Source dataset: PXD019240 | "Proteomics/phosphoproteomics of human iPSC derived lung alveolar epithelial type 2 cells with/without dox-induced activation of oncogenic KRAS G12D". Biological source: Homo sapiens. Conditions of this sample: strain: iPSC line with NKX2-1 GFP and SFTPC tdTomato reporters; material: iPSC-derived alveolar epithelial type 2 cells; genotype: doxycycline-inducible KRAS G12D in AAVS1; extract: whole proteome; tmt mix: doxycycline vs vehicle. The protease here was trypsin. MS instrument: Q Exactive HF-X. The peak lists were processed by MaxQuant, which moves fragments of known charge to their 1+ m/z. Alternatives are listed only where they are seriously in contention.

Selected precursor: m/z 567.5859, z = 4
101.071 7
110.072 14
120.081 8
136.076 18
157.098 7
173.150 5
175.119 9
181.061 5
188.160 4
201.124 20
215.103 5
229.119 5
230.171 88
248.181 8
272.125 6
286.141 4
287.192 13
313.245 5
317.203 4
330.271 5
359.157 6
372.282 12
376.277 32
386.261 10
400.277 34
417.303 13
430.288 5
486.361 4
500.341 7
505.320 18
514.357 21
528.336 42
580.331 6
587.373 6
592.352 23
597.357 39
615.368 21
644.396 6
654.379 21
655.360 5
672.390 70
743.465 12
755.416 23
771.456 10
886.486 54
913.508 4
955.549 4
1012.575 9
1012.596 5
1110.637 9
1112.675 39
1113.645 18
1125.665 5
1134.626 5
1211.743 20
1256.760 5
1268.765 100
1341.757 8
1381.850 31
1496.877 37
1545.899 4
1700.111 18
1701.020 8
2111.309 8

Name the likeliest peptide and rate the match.
[TMT6plex]-GLQSGVDIGVK[TMT6plex]YSEK[TMT6plex]
Estimated confidence: 99%

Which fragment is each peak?
101.071 [imm Q] | 136.076 [imm Y] | 157.098 [int GV] | 201.124 [int DI-CO] | 215.103 [int VD] | 229.119 [int DI] | 230.171 [whole tag] | 272.125 [int GVD] | 286.141 [int DIG] | 287.192 [b1] | 359.157 [int SGVD] | 372.282 [a2] | 376.277 [y1] | 400.277 [b2] | 500.341 [a3] | 505.320 [y2] | 514.357 [int GVK[TMT6plex]] | 528.336 [b3] | 587.373 [a4] | 592.352 [y3] | 597.357 [b4-H2O] | 615.368 [b4] | 644.396 [a5] | 654.379 [b5-H2O] | 655.360 [b5-NH3] | 672.390 [b5] | 743.465 [a6] | 755.416 [y4] | 771.456 [b6] | 886.486 [b7] | 1112.675 [y5] | 1211.743 [y6] | 1268.765 [y7] | 1381.850 [y8] | 1496.877 [y9]

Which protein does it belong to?
Calponin-2 (CNN2, Q99439), residues 135 to 149.

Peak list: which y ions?
y1, y2, y3, y4, y5, y6, y7, y8 and y9.

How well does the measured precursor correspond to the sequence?
Computed m/z 567.5858, giving +0.2 ppm error.

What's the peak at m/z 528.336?
Ion b3 is the peak at m/z 528.336: the first 3 residues (GLQ), charge 1+.